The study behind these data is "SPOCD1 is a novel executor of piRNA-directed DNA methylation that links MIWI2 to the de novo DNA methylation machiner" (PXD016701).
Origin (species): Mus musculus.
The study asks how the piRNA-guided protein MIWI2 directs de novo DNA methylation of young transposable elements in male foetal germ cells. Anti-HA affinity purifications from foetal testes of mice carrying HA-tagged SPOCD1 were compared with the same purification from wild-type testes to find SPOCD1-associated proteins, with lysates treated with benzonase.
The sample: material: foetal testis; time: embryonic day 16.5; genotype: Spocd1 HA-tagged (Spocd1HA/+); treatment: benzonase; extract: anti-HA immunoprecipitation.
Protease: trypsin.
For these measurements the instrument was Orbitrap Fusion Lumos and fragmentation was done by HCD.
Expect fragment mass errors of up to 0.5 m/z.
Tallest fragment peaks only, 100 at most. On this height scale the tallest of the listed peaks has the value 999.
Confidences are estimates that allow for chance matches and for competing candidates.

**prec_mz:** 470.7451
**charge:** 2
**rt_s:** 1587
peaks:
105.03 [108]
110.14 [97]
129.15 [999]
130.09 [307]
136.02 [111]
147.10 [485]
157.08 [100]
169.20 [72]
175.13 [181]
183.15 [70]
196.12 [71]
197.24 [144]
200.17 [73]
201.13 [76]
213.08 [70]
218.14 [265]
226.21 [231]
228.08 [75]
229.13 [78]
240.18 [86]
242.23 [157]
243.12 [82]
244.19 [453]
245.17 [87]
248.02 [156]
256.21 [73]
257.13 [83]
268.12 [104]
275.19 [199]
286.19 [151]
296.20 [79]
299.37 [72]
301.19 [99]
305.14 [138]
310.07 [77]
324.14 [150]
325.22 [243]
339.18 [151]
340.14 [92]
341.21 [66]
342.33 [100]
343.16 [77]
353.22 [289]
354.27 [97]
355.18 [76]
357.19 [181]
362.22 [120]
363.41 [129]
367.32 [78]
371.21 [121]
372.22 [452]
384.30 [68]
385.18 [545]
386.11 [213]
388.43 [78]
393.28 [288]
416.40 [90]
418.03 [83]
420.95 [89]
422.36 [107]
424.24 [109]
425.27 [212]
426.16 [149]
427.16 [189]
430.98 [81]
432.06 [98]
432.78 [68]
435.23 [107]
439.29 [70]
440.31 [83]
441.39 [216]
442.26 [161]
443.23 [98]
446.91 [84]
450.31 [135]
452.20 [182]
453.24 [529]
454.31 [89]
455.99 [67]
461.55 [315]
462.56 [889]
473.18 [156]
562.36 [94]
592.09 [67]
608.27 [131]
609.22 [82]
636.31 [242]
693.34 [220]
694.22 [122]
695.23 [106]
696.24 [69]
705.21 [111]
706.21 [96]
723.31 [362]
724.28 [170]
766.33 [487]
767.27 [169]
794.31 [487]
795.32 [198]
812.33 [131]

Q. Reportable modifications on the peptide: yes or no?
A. None to report.

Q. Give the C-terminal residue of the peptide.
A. Lysine [K].

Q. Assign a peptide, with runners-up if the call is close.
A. RAASSYSAK (confidence 99%)

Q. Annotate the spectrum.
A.
147.10: y1
218.14: y2
305.14: y3
357.19: y7^2
228.08: b2
473.18: b5
636.31: b6
723.31: b7
794.31: b8
201.13: y2-17
129.15: a1 or y1-18
461.55: prec-18^2
462.56: prec-17^2
136.02: imm(Y)
724.28: b7+i
795.32: b8+i

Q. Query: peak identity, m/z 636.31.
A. Peak m/z 636.31 -> b6: the first 6 residues (RAASSY), charge 1+.

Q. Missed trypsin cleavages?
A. No cut occurred after R1, so the count is 1.

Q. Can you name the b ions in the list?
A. b2, b5, b6, b7 and b8.

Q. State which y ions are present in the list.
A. y1, y2, y3 and y7.